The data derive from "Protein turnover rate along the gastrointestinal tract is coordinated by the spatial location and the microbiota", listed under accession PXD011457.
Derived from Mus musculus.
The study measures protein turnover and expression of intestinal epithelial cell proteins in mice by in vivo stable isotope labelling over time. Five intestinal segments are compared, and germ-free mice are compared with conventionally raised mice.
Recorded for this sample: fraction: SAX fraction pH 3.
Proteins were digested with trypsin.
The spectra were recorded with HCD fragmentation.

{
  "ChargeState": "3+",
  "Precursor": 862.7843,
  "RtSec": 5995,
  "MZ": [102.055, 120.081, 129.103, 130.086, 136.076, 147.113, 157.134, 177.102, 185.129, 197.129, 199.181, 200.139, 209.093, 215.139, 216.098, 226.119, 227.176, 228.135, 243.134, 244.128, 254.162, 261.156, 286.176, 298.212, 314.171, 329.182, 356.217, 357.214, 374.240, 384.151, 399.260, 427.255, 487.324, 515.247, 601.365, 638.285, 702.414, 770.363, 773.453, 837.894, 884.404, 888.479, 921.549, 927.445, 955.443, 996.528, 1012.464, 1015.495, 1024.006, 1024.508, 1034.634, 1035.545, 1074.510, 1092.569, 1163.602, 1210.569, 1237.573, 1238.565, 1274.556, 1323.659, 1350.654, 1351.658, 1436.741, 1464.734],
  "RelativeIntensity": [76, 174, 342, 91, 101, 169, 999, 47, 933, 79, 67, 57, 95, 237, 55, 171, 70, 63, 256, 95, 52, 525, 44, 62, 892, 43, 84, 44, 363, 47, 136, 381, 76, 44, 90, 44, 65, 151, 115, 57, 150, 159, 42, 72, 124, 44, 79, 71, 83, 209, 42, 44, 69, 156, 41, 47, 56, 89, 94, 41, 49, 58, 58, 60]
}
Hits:
* ALEIIPRQLC[Carbamidomethyl]DNAGFDATNILNK (firm)
PTMs: carbamidomethylation on C10 | Chemical formula: C112H184N32O36S | Precursor error: +1.5 ppm | Matched intensity: 78% | Cleavages seen: 17 of 22 | Protein match: T-complex protein 1 subunit eta (Cct7, P80313) | Location: 441-463 | Protein's organism: Mus musculus | Observed mass: 2585.331 Da | Residues whose order the peaks leave open: A1-L2, P6-Q8, C10-N12
Peaks accounted for:
a2 157.134
b2 185.129
b3 314.171
y2 261.156
b4 427.255
y3 374.240
y1-H2O 129.103
int(LE) 243.134
int(LE-CO) 215.139
imm(F) 120.081
y1 147.113
y8 888.479
y10 1092.569
int(PRQLC[Carbamidomethyl]D) 770.363
a4 399.260
y7 773.453
y2-NH3 244.128
y1-NH3 130.086
y5 601.365
int(LEI) 356.217
y18²⁺ 1024.006
imm(E) 102.055
y4 487.324
y18-NH3²⁺ 1015.495
int(II) 227.176
int(II-CO) 199.181
y6 702.414
int(NI) 228.135
int(NI-CO) 200.139
int(TN) 216.098
int(PR) 254.162
y9 1035.545
y3-NH3 357.214
a3 286.176
int(TNI) 329.182
b9 1034.634
b8 921.549
y11 1163.602